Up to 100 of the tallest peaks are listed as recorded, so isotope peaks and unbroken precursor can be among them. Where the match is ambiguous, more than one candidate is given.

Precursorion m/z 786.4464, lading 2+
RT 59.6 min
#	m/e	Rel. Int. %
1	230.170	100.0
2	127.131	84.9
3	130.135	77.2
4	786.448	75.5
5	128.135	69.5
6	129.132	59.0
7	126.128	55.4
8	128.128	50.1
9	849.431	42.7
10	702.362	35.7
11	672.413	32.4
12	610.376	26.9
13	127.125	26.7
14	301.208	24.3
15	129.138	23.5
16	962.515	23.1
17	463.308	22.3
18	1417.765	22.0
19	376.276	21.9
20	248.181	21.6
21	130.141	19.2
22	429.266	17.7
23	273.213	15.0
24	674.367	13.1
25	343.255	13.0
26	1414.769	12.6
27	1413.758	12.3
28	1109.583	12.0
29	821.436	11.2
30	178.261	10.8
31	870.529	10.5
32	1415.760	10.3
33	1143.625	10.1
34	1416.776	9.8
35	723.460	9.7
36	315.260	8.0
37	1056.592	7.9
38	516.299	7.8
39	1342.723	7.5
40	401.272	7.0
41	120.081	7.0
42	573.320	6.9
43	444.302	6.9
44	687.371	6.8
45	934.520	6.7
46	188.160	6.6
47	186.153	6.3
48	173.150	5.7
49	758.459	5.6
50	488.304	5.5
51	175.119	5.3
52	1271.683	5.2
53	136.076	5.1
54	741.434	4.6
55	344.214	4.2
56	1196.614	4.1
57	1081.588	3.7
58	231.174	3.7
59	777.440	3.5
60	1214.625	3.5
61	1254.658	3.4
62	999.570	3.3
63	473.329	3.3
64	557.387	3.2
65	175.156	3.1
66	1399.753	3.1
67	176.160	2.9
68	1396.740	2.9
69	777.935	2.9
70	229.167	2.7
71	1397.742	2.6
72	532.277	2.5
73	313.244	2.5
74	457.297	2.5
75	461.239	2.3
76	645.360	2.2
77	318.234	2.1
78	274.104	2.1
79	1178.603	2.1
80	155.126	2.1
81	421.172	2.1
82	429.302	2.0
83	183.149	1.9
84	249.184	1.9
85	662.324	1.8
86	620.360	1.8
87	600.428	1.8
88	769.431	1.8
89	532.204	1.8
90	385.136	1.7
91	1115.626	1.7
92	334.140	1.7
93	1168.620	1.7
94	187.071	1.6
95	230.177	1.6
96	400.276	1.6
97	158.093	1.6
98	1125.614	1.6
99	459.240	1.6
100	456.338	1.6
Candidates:
1. (+229.16)-AQSGEFIFSK(+229.16): high, 99%
Mods: a TMT 6/10/11-plex tag on the N-terminus and a TMT 6/10/11-plex tag on K10
Formula: C67[13C]8H116N14[15N]2O20
Cleavages seen: 9 of 9
Observed mass: 1570.878 Da
Fragment ions: y1 (376.276); y2 (463.308); y3 (610.376); y4 (723.460); y5 (870.529); y6 (999.570); y7 (1056.592); y8 (1143.625); y9 (1271.683); b1 (301.208); b2 (429.266); b3 (516.299); b4 (573.320); b5 (702.362); b6 (849.431); b7 (962.515); b8 (1109.583); b9 (1196.614); y8-H2O (1125.614); y9-NH3 (1254.658); b9-H2O (1178.603); a1 (273.213); a2 (401.272); a3 (488.304); a5 (674.367); a6 (821.436); a7 (934.520); a8 (1081.588); a9 (1168.620); prec-H2O++ (777.440); prec++ (786.448); internal-GE (187.071); internal-SGE (274.104); internal-GEF (334.140); internal-SGEF (421.172); immonium F (120.081); whole tag (230.170); reporter ion (126.128); reporter ion (127.125); reporter ion (127.131); reporter ion (128.128); reporter ion (128.135); reporter ion (129.132); reporter ion (129.138); reporter ion (130.135); reporter ion (130.141); whole tag iso1 (231.174); prec-H2O++ iso1 (777.935)

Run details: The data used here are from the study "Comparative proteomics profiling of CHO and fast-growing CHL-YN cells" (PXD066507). Derived from Cricetulus griseus. The protein sample was treated with trypsin for digestion. Precursors were fragmented using HCD; instrument: Orbitrap Fusion Lumos.